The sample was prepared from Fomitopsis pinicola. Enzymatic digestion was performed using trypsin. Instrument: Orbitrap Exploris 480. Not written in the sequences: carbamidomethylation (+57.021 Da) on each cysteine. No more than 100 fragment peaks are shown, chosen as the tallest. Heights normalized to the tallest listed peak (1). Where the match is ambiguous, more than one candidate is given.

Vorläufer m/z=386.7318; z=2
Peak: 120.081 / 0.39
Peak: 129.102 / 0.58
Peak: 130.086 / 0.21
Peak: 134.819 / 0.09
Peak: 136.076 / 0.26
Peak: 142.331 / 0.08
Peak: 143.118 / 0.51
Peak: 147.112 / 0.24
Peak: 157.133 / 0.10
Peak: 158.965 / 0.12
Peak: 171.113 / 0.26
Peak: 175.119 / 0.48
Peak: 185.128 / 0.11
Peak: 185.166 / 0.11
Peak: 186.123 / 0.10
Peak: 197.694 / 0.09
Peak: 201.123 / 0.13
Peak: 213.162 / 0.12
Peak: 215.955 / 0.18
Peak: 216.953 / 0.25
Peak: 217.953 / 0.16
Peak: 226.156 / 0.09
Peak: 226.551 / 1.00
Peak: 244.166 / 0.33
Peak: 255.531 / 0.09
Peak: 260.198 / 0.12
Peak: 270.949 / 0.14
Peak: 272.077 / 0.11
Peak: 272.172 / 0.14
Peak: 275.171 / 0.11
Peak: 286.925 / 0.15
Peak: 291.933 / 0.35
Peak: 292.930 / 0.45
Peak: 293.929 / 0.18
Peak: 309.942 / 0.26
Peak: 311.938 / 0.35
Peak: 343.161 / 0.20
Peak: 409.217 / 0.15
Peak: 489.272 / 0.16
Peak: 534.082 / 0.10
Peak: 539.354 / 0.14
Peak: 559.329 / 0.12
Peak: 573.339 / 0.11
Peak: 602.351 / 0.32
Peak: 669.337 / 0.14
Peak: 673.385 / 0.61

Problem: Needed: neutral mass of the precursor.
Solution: The value is 771.449 Da, the product of (m/z − 1.00728) and 2.

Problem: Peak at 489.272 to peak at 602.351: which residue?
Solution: Delta = 113.079; match: leucine or isoleucine (L/I) (residue mass 113.084).

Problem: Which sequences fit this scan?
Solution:
* VALDNIK - probable, 95%

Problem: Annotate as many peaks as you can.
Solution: 147.112 -> y1+ | 260.198 -> y2+ | 489.272 -> y4+ | 602.351 -> y5+ | 673.385 -> y6+ | 171.113 -> b2+ | 129.102 -> y1-H2O+ | 130.086 -> y1-NH3+ | 143.118 -> a2+ | 343.161 -> internal LDN

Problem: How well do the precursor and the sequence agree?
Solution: The theoretical m/z is 386.7318, which gives an error of 0.0 ppm.